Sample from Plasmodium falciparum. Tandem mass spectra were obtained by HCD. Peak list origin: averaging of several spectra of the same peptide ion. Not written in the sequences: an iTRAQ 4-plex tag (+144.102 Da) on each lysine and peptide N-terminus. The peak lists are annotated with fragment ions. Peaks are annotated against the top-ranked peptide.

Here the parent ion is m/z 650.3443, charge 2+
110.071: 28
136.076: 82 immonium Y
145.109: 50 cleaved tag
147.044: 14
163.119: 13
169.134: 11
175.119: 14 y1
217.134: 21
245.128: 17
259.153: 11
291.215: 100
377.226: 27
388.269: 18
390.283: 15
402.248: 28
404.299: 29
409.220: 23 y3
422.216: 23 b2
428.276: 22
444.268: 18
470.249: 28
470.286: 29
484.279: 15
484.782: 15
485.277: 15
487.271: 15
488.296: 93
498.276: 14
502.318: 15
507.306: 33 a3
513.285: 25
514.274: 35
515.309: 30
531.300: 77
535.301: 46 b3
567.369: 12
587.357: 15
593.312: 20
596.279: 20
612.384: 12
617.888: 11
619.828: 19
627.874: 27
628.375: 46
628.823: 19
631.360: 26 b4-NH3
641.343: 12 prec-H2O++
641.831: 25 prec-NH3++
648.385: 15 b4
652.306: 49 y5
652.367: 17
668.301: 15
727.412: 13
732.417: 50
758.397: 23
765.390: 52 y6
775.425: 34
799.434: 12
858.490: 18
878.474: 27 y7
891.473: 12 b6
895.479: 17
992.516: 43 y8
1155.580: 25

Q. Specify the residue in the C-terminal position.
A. Arginine (R)

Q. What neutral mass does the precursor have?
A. 1298.674 Da, i.e. (m/z − 1.00728) × 2.

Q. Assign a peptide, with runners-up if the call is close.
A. YNLLNEFSR (0.99)

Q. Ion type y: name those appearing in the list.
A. y1, y3, y5, y6, y7 and y8.

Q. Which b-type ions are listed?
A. b2, b3, b4 and b6.

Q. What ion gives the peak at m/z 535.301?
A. m/z 535.301 corresponds to b3, i.e. the first 3 residues (YNL), charge 1+.